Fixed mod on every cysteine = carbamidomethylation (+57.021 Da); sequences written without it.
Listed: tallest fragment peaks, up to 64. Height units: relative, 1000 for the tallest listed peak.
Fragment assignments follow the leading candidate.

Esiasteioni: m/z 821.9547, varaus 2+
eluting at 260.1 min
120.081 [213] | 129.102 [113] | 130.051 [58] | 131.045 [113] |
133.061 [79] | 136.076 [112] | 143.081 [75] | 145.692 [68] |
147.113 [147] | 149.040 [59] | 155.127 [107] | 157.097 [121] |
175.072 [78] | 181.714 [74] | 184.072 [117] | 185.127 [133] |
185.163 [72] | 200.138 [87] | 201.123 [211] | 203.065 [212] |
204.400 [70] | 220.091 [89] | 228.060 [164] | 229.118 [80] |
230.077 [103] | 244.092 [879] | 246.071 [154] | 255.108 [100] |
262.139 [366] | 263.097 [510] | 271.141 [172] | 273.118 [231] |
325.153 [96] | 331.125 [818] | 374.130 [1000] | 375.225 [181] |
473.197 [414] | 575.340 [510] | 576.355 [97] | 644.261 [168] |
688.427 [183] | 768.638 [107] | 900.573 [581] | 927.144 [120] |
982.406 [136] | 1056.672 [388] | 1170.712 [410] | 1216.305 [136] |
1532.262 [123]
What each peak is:
147.11	y1+ +K
262.14	y2+ +D
375.23	y3+ +L
575.34	y5+ +SL
688.43	y6+ +L
900.57	y8+ +LV
1056.67	y10+ +GV
1170.71	y11+ +N
131.05	b1+ +(+43.01)-S
246.07	b2+ +D
374.13	b3+ +Q
473.20	b4+ +V
644.26	b6+ +NG
129.10	y1-H2O+
228.06	b2-H2O+
157.10	int. GV
201.12	int. LS
229.12	int. LD
244.09	int. DQ
271.14	int. VNG
Candidate: (+43.01)-SDQVNGVLVLSLLDK
Confidence: 99%
Also possible: n/a
Mods: carbamylation on the N-terminus | Theoretical neutral mass: 1641.8938 Da | Precursor mass error: +0.7 ppm | Matched intensity: 60% | Backbone bonds with an ion: 12 of 14 | From protein: Caveolae-associated protein 1 (CAVIN1, Q6NZI2) | Position in protein: 46-60 | Organism: Homo sapiens | Observed mass: 1641.895 Da

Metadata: Source organism: Homo sapiens. Recorded for this sample: material: eutopic endometrial stromal cells; method: SILAC spike-in standard, Q Exactive LC-MS/MS. The proteins were cleaved with trypsin. The peptide ions were fragmented by HCD.